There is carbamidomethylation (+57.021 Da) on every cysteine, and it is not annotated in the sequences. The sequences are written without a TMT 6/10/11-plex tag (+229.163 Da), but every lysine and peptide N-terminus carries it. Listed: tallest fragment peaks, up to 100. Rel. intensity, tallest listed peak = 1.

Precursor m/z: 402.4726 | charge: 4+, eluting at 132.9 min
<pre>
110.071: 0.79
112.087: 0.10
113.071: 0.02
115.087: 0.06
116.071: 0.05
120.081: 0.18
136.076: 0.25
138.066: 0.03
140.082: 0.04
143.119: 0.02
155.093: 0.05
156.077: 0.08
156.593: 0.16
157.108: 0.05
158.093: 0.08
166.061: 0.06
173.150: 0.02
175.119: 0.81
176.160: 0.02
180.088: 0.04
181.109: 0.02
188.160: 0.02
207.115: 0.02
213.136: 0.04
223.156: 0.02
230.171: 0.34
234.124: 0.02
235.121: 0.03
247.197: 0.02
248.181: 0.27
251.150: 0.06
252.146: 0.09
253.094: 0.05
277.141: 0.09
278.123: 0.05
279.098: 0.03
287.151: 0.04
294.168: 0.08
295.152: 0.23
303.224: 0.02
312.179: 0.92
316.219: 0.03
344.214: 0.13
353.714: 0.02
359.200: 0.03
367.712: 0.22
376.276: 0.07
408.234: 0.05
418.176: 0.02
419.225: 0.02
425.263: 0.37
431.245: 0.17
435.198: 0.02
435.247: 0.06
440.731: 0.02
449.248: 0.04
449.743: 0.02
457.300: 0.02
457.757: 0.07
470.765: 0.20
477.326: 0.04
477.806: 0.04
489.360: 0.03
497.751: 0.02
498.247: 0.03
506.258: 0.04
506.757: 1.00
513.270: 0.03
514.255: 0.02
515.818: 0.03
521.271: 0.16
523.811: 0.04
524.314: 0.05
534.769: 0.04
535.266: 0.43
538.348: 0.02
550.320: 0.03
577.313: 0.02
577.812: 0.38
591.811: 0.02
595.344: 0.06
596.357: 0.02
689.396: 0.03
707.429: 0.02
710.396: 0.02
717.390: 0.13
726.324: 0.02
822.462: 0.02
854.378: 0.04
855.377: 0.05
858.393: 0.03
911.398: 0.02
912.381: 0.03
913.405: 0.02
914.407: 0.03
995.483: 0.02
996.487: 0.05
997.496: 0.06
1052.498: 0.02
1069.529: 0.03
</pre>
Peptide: NSFRYN[Deamidated]GLIHR
P(correct): 98%
Chemical formula: C69[13C]4H112N21[15N]O19
Calculated monoisotopic mass: 1605.8579 Da
Intensity explained: 69%
Cleavages seen: 9 of 10
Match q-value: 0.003
Protein match: Large ribosomal subunit protein eL28 (Rpl28, P41105)
Species: Mus musculus
Neutral mass: 1605.861 Da
Residues the ladder does not order: F3-R4
Fragment ions:
imm. H: 110.071
imm. R-NH3: 112.087
imm. F: 120.081
imm. Y: 136.076
y2++: 156.593
y1-H2O: 157.108
y1-NH3: 158.093
y1: 175.119
y3++: 213.136
internal IH-CO: 223.156
tag ion: 230.171
internal IH: 251.150
internal YN[Deamidated]: 279.098
y2-H2O: 294.168
y2-NH3: 295.152
y2: 312.179
a1: 316.219
b1: 344.214
b4-NH3++: 359.200
b4++: 367.712
y3-NH3: 408.234
y3: 425.263
b2: 431.245
internal RYN[Deamidated]: 435.198
b5-NH3++: 440.731
b5++: 449.248
b6-H2O++: 497.751
b6-NH3++: 498.247
b6++: 506.757
b7++: 535.266
y4: 538.348
a3: 550.320
b8++: 591.811
y6: 710.396
b4-NH3: 717.390
b6-NH3: 995.483
b7-NH3: 1052.498
b7: 1069.529

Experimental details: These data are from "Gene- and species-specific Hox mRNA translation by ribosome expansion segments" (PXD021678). Biological source: Mus musculus. The study asks how a stem-loop in the 5' UTR of mouse Hoxa9 mRNA recruits ribosomes through rRNA expansion segment ES9S. RNA-protein complexes were pulled down with 4xS1m-aptamer fusion RNAs (Hoxa9 elements P3 and P4 in C3H/10T1/2 cell lysate; Hoxa9 IRES180 and an unrelated viral IRES in E11.5 embryo lysate) against an aptamer-only control, and quantified by TMT 6plex. Sample details: strain: C3H/10T1/2; material: cell lysate; extract: 4xS1m aptamer RNA pulldown, RNase A eluate. Proteins were cut into peptides with trypsin. Fragmentation: HCD; instrument: LTQ Orbitrap Elite.